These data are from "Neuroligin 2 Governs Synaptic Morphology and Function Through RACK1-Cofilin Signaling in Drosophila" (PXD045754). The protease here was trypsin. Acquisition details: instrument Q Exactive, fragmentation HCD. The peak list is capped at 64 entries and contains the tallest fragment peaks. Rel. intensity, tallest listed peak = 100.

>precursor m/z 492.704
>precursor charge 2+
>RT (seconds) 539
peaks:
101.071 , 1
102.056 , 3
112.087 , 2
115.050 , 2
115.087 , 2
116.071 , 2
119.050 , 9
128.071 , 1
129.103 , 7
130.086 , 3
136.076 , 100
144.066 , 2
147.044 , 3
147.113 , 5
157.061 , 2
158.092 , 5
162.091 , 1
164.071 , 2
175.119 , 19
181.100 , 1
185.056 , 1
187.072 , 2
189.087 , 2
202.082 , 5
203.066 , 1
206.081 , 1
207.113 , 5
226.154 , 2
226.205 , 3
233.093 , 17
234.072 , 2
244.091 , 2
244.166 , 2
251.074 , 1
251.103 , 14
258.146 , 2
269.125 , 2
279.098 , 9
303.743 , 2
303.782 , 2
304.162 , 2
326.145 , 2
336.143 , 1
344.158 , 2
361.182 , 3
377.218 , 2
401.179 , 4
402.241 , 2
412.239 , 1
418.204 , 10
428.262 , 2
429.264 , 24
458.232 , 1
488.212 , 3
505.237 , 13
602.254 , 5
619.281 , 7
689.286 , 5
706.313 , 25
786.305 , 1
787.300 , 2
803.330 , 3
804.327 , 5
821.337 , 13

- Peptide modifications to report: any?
  No, nothing to report.

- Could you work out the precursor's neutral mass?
  Using (m/z − 1.00728) × 2, the mass is 983.393 Da.

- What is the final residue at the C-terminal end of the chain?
  That is arginine (R).

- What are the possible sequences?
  {"YDSNSGGER": 0.99}

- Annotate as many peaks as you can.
  102.056 = E immonium, 112.087 = R-17 immonium, 115.050 = int(GG), 136.076 = Y immonium, 158.092 = y1-17, 175.119 = y1, 185.056 = int(DS-18), 187.072 = int(GE), 202.082 = int(SN), 203.066 = int(DS), 244.091 = int(GGE), 251.103 = a2, 279.098 = b2, 304.162 = y2, 344.158 = y3-17, 361.182 = y3, 401.179 = y4-17, 418.204 = y4, 488.212 = y5-17, 505.237 = y5, 602.254 = y6-17, 619.281 = y6, 689.286 = y7-17, 706.313 = y7, 803.330 = y8-18, 821.337 = y8

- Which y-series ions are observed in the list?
  y1, y2, y3, y4, y5, y6, y7 and y8.

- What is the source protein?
  26S proteasome regulatory subunit 4 (Rpt2, P48601), residues 294 to 302.